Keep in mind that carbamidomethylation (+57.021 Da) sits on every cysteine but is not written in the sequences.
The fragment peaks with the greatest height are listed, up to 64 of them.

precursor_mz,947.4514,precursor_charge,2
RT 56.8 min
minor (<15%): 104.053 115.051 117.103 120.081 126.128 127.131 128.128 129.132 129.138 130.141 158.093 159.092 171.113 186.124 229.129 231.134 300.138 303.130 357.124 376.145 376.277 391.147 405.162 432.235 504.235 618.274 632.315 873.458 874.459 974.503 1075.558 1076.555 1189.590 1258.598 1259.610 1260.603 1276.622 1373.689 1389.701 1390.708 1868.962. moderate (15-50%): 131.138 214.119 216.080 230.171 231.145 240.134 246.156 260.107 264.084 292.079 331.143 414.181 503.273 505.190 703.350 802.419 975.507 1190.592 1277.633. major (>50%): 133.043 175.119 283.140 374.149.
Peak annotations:
175.12 y1 +R
246.16 y2 +A
432.24 y3 +W
503.27 y4 +A
632.32 y5 +E
703.35 y6 +A
802.42 y7 +V
873.46 y8 +A
974.50 y9 +T
1075.56 y10 +T
1189.59 y11 +N
1276.62 y12 +S
1389.70 y13 +L
115.05 b1 +[+43.0058]-A
214.12 b2 +V
374.15 b3 +C
505.19 b4 +M
618.27 b5 +L
158.09 y1-NH3
229.13 y2-NH3
1259.61 y12-NH3
186.12 a2
171.11 AV internal
260.11 VC internal
264.08 CM-CO internal
292.08 CM internal
303.13 SNT internal
391.15 VCM internal
405.16 CML internal
504.24 VCML internal
104.05 Imm-M
133.04 Imm-C(cam)
159.09 Imm-W
1260.60 y12-NH3 isotope
Proposed sequence: [+43.0058]-AVCMLSNTTAVAEAWAR 0.99
Formula: C79H128N24O26S2 | Bonds covered: 16 of 16 | Protein match: Tubulin alpha-1C chain (TUBA1C, Q9BQE3) | Residues: 374-390 | Precursor neutral mass: 1892.888 Da | Order taken from the database: none

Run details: The sample was sourced from Homo sapiens. Experimental condition: strain: U1810; material: lung cancer cell line cells; time: 32 h after transfection; method: TMT-10plex, HiRIEF, Q Exactive. Protein digestion was performed with trypsin. Fragmentation: HCD.